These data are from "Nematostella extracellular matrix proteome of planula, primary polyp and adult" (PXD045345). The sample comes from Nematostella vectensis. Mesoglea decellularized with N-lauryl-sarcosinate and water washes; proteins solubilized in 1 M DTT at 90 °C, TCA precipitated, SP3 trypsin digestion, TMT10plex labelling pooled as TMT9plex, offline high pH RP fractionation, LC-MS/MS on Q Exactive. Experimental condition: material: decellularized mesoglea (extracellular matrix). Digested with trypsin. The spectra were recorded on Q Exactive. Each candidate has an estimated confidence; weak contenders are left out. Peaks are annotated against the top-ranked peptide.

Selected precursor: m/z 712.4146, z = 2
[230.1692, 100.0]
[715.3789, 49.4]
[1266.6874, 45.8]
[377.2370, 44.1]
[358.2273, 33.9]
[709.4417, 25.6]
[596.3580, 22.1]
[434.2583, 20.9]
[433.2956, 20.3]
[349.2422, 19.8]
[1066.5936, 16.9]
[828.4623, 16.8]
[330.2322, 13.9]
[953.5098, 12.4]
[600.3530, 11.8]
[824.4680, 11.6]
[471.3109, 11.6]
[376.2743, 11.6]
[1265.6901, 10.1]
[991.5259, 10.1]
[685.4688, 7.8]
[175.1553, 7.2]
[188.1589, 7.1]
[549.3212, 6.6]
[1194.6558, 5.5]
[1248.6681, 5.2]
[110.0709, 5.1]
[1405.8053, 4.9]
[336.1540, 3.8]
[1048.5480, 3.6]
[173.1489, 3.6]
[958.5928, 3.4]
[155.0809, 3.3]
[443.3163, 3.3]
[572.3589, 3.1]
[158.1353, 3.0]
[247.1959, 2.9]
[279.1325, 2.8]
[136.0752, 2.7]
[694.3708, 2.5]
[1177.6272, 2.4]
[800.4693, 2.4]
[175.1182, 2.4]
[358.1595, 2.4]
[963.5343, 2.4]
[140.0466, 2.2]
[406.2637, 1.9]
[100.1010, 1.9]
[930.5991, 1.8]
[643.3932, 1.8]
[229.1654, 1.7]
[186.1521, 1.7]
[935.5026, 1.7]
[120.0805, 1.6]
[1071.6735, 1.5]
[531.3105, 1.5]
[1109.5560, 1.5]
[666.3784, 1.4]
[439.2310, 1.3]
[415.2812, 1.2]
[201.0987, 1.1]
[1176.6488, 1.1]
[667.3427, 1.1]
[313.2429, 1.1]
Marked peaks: 376.2743 y1; 433.2956 y2; 596.3580 y3; 709.4417 y4; 824.4680 y5; 953.5098 y6; 1066.5936 y7; 358.2273 b1; 471.3109 b2; 600.3530 b3; 715.3789 b4; 828.4623 b5; 991.5259 b6; 1048.5480 b7; 935.5026 y6-H2O; 330.2322 a1; 443.3163 a2; 572.3589 a3; 800.4693 a5; 963.5343 a6; 358.1595 int(LED); 136.0752 immonium Y; 230.1692 intact tag
Best match: [+229.1629]-QLEDIYGK[+229.1629] - 99%
Theoretical neutral mass: 1422.8124 Da | Mass error: +1.6 ppm | Explained intensity: 61% | Backbone bonds with an ion: 7 of 7 | Protein: Dolichol-phosphate mannosyltransferase subunit 1 (NEMVEDRAFT_v1g168415, A7SAL0) | Protein's organism: Nematostella vectensis | Neutral mass: 1422.815 Da | Order not shown by the fragments: none